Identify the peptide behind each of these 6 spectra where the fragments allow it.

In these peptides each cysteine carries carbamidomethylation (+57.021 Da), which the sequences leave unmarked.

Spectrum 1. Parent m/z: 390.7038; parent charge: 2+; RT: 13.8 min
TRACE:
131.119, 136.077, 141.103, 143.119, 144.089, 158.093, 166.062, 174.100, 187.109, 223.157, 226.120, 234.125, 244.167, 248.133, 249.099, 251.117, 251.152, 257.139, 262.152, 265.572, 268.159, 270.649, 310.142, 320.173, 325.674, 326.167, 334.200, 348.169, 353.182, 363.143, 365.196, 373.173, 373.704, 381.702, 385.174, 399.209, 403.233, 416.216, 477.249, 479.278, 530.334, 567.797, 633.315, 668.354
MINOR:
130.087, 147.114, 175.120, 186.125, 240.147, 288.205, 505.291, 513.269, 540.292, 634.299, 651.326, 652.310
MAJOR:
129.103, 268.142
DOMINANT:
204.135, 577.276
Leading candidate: [Gln->pyro-Glu]-QRPPDGK
Match confidence: uncertain
Ion assignments: y1-H2O (129.103) | y1-NH3 (130.087) | y1 (147.114) | y2-H2O (186.125) | y2-NH3 (187.109) | y2 (204.135) | a2 (240.147) | y5-H2O²⁺ (248.133) | b2-NH3 (251.117) | y5²⁺ (257.139) | b2 (268.142) | int PPD (310.142) | b3-NH3 (348.169) | b3 (365.196) | p-H2O²⁺ (381.702) | y4 (416.216) | y5 (513.269) | b5 (577.276) | b6 (634.299)

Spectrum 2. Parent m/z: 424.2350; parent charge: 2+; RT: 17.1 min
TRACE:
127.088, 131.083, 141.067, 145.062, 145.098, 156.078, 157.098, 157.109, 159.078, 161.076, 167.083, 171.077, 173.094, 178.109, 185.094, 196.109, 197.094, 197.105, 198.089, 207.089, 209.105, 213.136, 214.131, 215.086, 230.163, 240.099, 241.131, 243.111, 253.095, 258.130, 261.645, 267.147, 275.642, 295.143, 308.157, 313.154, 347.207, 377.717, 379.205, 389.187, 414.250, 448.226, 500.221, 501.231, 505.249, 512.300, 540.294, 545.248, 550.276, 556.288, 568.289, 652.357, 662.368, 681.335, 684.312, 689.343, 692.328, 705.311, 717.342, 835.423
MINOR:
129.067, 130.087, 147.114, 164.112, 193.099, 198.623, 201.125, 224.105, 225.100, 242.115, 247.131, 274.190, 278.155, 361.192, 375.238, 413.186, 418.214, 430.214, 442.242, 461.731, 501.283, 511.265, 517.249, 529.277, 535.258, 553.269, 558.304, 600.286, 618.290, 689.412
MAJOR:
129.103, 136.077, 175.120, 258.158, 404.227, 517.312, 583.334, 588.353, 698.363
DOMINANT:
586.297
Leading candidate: no reliable match

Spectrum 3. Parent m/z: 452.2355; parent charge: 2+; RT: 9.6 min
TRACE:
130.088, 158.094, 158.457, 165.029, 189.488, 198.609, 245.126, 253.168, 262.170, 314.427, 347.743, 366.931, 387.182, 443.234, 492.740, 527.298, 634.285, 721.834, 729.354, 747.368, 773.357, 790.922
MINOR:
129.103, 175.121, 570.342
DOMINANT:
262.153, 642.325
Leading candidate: LREQDSR
Match confidence: favoured
Ion assignments: y1-NH3 (158.094) | y1 (175.121) | y2-NH3 (245.126) | b2-NH3 (253.168) | y2 (262.153) | y6-NH3²⁺ (387.182) | p-H2O²⁺ (443.234) | b4 (527.298) | y5 (634.285) | b5 (642.325) | b6 (729.354) | y6-NH3 (773.357)

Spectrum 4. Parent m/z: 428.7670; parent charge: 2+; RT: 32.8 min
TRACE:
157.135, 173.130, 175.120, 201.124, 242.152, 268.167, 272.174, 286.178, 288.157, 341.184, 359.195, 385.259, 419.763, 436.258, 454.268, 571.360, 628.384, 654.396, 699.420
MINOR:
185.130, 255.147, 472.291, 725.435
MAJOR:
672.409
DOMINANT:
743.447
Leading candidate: LADLGVLR
Match confidence: outside chance
Ion assignments: a2 (157.135) | y1 (175.120) | b2 (185.130) | p-H2O²⁺ (419.763) | y6-H2O (654.396) | y6 (672.409) | y7-H2O (725.435) | y7 (743.447)

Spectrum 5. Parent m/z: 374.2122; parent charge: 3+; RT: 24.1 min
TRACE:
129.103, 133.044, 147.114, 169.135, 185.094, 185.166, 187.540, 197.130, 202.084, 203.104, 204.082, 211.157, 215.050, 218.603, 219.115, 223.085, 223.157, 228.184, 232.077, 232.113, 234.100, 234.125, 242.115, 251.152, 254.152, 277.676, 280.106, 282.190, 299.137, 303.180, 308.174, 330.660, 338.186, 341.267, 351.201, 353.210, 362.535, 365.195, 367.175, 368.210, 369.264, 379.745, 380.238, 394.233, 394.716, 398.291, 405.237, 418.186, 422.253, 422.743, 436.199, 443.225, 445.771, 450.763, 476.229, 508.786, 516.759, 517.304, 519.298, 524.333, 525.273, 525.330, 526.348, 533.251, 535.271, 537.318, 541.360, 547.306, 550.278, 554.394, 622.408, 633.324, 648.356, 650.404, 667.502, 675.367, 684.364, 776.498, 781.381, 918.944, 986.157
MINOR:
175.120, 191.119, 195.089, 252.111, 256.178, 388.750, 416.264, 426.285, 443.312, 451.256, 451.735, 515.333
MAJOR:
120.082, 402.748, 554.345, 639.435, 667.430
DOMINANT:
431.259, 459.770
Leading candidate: no confident match

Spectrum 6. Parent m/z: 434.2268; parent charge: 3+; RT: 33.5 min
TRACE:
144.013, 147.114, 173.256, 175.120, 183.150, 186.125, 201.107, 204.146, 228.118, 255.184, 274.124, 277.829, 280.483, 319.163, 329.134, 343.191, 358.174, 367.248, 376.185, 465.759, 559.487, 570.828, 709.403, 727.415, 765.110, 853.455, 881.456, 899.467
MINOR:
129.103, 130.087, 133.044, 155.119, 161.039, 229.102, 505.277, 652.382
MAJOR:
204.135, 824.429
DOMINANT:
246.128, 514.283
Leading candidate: unassigned

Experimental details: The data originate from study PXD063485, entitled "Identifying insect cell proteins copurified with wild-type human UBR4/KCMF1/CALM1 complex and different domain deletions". The material is from Trichoplusia ni. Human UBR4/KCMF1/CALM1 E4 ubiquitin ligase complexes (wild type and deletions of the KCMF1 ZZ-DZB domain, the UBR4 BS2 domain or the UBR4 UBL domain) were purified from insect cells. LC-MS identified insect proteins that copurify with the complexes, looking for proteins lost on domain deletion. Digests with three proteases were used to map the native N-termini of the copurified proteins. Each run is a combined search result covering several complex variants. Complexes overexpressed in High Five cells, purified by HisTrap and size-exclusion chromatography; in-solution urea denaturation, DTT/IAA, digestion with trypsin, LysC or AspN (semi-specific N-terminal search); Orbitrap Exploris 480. Sample conditions: strain: High Five cells; material: purified recombinant human UBR4/KCMF1/CALM1 complex with copurified insect proteins; extract: HisTrap affinity and size-exclusion purification. Peptides were produced with trypsin as the protease. Acquisition details: instrument Orbitrap Exploris 480, fragmentation HCD.